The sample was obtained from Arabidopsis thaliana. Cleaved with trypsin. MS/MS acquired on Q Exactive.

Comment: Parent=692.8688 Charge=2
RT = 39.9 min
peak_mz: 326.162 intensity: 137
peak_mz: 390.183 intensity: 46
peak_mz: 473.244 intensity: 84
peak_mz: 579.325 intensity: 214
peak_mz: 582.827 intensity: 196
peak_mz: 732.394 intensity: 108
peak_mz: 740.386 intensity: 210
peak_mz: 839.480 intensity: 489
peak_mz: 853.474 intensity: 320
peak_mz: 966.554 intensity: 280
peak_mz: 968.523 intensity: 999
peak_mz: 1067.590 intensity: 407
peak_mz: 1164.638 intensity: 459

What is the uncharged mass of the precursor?
The m/z less the proton mass (1.00728), all multiplied by 2, is 1383.723 Da.

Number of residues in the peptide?
Number of residues: 11.

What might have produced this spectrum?
GYPVEFLIQYR (prob. 0.99)

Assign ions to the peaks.
internal PVEF at 473.244, y4 at 579.325, y9++ at 582.827, y6 at 839.480, y7 at 968.523, y8 at 1067.590, y9 at 1164.638

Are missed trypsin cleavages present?
The peptide contains none.

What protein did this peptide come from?
NADH dehydrogenase [ubiquinone] 1 alpha subcomplex subunit 9, mitochondrial (At2g20360, Q9SK66), residues 372 to 382.

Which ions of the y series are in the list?
y4, y6, y7, y8 and y9.